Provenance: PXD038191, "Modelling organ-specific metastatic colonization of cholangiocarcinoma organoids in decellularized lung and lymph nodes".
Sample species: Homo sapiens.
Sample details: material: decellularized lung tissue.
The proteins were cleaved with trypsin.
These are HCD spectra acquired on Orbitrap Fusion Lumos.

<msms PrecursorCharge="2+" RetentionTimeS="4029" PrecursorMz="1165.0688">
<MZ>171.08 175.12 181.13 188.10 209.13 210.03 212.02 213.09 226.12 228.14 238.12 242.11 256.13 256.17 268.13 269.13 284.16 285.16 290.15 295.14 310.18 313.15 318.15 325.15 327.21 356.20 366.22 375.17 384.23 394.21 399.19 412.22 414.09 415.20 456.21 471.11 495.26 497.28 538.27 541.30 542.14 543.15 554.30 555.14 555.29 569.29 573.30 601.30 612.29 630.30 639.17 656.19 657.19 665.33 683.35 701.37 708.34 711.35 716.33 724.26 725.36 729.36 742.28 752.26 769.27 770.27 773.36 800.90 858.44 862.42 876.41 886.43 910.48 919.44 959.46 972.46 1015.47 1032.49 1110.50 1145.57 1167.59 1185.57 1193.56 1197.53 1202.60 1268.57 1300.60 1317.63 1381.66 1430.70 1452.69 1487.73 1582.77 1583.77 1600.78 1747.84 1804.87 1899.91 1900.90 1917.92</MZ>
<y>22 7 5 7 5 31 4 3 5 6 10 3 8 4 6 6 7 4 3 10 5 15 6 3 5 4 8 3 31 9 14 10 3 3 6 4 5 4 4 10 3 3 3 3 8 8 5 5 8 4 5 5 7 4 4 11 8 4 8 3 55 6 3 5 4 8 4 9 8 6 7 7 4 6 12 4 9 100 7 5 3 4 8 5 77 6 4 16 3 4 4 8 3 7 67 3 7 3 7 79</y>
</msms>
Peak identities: 171.08 int P[Oxidation]G; 175.12 y1; 228.14 a3; 238.12 b3-H2O; 256.13 b3; 268.13 int P[Oxidation]GP; 284.16 int P[Oxidation]GL; 285.16 a4; 295.14 b4-H2O; 313.15 b4; 318.15 int P[Oxidation]GF; 375.17 int GFP[Oxidation]G; 384.23 a5; 394.21 b5-H2O; 399.19 int P[Oxidation]GLD; 412.22 b5; 456.21 int P[Oxidation]GLDG; 538.27 y5-NH3; 555.29 y5; 601.30 int P[Oxidation]GFP[Oxidation]GL; 701.37 a8; 708.34 y7-NH3; 711.35 b8-H2O; 725.36 y7; 729.36 b8; 800.90 y16++; 862.42 y8; 919.44 y9; 959.46 y19++; 1015.47 y10-NH3; 1032.49 y10; 1145.57 y11; 1185.57 y12-NH3; 1202.60 y12; 1300.60 y13-NH3; 1317.63 y13; 1430.70 y14; 1487.73 y15; 1582.77 y16-H2O; 1583.77 y16-NH3; 1600.78 y16; 1747.84 y17; 1804.87 y18; 1899.91 y19-H2O; 1900.90 y19-NH3; 1917.92 y19
Peptide: GPTGVP[Oxidation]GFP[Oxidation]GLDGIP[Oxidation]GHP[Oxidation]GP[Oxidation]P[Oxidation]GPR (0.35); alternatively GPTGVP[Oxidation]GFP[Oxidation]GLDGIP[Oxidation]GHP[Oxidation]GPP[Oxidation]GP[Oxidation]R (0.35)
Too few site-determining ions to place the modification firmly.